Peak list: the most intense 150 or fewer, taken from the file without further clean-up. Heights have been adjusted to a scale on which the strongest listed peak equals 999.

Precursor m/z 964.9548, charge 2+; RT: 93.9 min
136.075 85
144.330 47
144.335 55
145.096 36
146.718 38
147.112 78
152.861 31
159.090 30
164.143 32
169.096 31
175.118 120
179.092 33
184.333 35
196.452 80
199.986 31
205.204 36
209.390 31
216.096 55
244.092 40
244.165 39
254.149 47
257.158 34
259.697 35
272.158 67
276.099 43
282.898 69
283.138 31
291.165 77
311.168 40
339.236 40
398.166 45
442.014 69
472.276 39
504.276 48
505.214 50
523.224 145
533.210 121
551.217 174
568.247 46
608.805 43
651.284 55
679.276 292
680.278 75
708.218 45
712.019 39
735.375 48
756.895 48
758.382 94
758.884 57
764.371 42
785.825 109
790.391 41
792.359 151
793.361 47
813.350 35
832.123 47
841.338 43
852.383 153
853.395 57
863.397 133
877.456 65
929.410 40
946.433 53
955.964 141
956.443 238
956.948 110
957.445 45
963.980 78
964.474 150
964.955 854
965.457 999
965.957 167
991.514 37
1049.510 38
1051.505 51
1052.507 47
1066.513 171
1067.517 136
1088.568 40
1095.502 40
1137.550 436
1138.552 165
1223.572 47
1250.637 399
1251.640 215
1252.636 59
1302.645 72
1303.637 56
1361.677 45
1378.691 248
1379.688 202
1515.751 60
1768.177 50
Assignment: [Gln->pyro-Glu]-QNTSHQLATLC[Carbamidomethyl]STLSER (high)
Chemical formula: C78H129N25O30S; Calculated monoisotopic mass: 1927.9058 Da; Precursor mass error: -5.6 ppm; Share of listed intensity explained: 67%; Cleavages seen: 8 of 16; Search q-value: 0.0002; Measured neutral mass: 1927.895 Da; Residues the ladder does not order: Q1-S4, T9-L10, C11-T13, L14-E16
Matched peaks: 965.457: precursor++ isotope, 964.955: precursor++, 1137.550: y(10), 1250.637: y(11), 679.276: b(6), 1378.691: y(12), 956.443: precursor-NH3++, 1251.640: y(11) isotope, 1379.688: y(12) isotope, 551.217: b(5), 1066.513: y(9), 965.957: precursor++ 2nd isotope, 1138.552: y(10) isotope, 852.383: y(7), 792.359: b(7), 523.224: a(5), 1067.517: y(9) isotope, 863.397: b(8), 533.210: b(5)-H2O, 175.118: y(1), 956.948: precursor-NH3++ isotope, 758.382: y(13)++, 680.278: b(6) isotope, 1515.751: y(13), 1252.636: y(11) 2nd isotope, 758.884: y(13)++ isotope, 651.284: a(6), 216.096: internal NT, 946.433: b(9)-H2O, 504.276: y(4), 793.361: b(7) isotope, 957.445: precursor-NH3++ 2nd isotope, 1361.677: y(12)-NH3

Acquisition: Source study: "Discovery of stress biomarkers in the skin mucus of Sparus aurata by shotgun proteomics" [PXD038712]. The biological source of the sample is Sparus aurata. Conditions of this sample: material: skin mucus; treatment: repeated net-handling. Digestion protease: trypsin. Instrument used: Q Exactive.